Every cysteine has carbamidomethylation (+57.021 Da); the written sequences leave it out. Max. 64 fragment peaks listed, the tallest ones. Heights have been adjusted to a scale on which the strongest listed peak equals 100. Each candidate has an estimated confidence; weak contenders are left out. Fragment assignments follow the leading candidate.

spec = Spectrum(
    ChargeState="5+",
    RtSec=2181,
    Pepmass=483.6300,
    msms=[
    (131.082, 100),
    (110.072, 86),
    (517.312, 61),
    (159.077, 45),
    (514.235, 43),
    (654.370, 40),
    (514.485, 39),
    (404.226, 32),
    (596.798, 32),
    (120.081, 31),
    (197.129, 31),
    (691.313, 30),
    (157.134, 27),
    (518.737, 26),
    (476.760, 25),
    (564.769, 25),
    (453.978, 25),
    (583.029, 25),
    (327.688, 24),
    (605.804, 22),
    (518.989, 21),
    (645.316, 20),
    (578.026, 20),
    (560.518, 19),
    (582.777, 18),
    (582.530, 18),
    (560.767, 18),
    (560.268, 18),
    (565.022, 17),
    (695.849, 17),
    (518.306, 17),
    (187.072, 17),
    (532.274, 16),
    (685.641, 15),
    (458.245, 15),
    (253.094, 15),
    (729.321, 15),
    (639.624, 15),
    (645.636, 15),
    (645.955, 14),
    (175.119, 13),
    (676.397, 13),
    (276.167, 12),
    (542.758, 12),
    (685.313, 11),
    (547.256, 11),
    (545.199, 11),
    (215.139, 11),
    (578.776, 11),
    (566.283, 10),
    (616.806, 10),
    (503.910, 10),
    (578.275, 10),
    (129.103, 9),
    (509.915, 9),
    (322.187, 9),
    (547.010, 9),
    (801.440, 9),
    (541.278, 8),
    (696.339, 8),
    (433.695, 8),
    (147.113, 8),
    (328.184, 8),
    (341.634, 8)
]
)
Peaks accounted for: 175.119 = y1 +R | 276.167 = y2 +T | 404.226 = y3 +Q | 517.312 = y4 +I | 654.370 = y5 +H | 327.688 = y5^2 | 801.440 = y6 +F | 458.245 = y7^2 +N | 566.283 = y9^2 +TN[Deamidated] | 616.806 = y10^2 +T | 645.316 = y11^2 +G | 509.915 = y13^3 +HT | 691.313 = y17^3 | 159.077 = b2 +SA | 131.082 = a2 | 253.094 = internal-HD | 322.187 = internal-AIH | 545.199 = internal-HDYE | 110.072 = imm. H | 120.081 = imm. F
What it could be:
#1 SAAIHDYEHTGTTN[Deamidated]NFHIQTR | 0.85
#2 SAAIHDYEHTGTTNN[Deamidated]FHIQTR | 0.15
Positional isomers that this scan does not fully resolve.
Calculated mass: 2413.1047 Da
Error: +3.7 ppm
Bond coverage: 13 of 20
Protein's organism: Homo sapiens
Precursor neutral mass: 2413.114 Da

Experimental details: The sample derives from Homo sapiens. Fragmentation | HCD.